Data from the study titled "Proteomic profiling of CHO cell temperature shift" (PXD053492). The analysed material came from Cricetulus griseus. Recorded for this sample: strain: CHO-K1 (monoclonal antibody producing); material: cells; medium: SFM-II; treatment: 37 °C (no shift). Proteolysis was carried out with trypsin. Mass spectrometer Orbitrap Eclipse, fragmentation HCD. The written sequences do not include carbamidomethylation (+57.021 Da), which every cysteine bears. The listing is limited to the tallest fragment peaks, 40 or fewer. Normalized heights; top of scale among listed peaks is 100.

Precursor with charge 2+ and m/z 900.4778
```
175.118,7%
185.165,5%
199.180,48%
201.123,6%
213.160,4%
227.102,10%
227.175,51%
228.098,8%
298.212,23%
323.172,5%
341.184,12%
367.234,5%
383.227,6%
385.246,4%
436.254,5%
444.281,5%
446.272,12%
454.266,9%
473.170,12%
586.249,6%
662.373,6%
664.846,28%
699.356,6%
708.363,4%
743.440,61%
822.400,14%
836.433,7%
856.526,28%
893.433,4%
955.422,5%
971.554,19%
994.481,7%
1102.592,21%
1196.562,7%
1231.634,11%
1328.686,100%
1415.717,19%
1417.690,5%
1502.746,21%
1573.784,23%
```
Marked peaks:
175.12 → y1
446.27 → y4
743.44 → y7
856.53 → y8
971.55 → y9
1102.59 → y10
1231.63 → y11
1328.69 → y12
664.85 → y12++
1415.72 → y13
708.36 → y13++
1502.75 → y14
1573.78 → y15
227.18 → b2
298.21 → b3
385.25 → b4
699.36 → y13-H2O++
367.23 → b4-H2O
454.27 → b5-H2O
199.18 → a2
201.12 → internal TV
227.10 → internal PE
473.17 → internal PEMD
Ranking: {"IIASSPEMDLPTVSALR": "99%"}
Elemental formula: C78H134N20O26S
Calculated mass: 1798.9499 Da
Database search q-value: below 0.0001
Neutral mass: 1798.941 Da
Residues the ladder does not order: P11-V13, S14-L16